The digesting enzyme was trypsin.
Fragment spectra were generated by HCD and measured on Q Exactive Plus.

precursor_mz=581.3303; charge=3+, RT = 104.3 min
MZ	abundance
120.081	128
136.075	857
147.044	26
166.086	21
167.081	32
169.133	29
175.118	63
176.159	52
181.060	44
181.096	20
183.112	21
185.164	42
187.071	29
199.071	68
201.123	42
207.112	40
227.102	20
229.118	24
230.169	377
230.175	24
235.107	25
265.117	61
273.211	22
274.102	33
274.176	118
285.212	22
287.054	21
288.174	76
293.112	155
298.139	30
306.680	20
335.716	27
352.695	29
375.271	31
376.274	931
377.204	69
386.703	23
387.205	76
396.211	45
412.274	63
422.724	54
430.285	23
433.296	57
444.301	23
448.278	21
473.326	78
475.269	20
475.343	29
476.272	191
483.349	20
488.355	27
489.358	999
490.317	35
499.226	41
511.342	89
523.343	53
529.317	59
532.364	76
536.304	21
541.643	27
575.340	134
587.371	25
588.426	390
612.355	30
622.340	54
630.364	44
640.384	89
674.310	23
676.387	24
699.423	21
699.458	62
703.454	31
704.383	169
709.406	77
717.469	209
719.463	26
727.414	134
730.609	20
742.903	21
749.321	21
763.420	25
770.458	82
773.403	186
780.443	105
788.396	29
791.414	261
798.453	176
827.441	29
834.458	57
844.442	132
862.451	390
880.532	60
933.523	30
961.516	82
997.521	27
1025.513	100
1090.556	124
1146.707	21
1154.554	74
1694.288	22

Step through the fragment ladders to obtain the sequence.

The precursor at m/z 581.3303 with charge 3+ has a neutral mass of 1740.969 Da.

We read the y series from the C-terminus, starting from water plus a proton (19.018):
y1 376.274: +357.256 = K(+229.16)
y2 489.358: +113.084 = L/I
y3 588.426: +99.068 = V
y4 717.469: +129.043 = E
y5 880.532: +163.063 = Y
From the final y ion to the full peptide (MH+): 861.44 = an open gap

Take a proton (1.007) as the start and read the b series from the N-terminus:
b1 377.204: +376.197 = M(+15.99) with the terminal +229.16
b2 476.272: +99.068 = V
b3 575.340: +99.068 = V
b4 704.383: +129.043 = E
b5 791.414: +87.031 = S
b6 862.451: +71.037 = A
b7 1025.513: +163.062 = Y
b8 1154.554: +129.041 = E
Mass difference, last b ion to MH+ minus H2O: 569.41 = an open gap

The matching sequence is (tmt)-M(ox)VVESAYEVIK(tmt), which has a calculated mass of 1740.974 Da. The masses do not tell L from I, so that choice is not read from the ladders.

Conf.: 0.99
Fragment matches: y2 (489.36), y1 (376.27), imm(Y) (136.08), b6 (862.45), y3 (588.43), whole tag (230.17), b5 (791.41), y4 (717.47), b2 (476.27), b5-H2O (773.40), b6-CH4SO (798.45), b4 (704.38), internal-YE (293.11), b5-CH4SO (727.41), b3 (575.34), b6-H2O (844.44), b8-CH4SO (1090.56), b7 (1025.51), b4-CH4SO (640.38), b3-CH4SO (511.34), b7-CH4SO (961.52), b8 (1154.55), b1 (377.20), b2-CH4SO (412.27), y4-H2O (699.46), internal-YE-CO (265.12), y5 (880.53), a6 (834.46), internal-VE-CO (201.12), internal-AY-CO (207.11), a7 (997.52), a5 (763.42), internal-AY (235.11), internal-VE (229.12), a4 (676.39), a2 (448.28)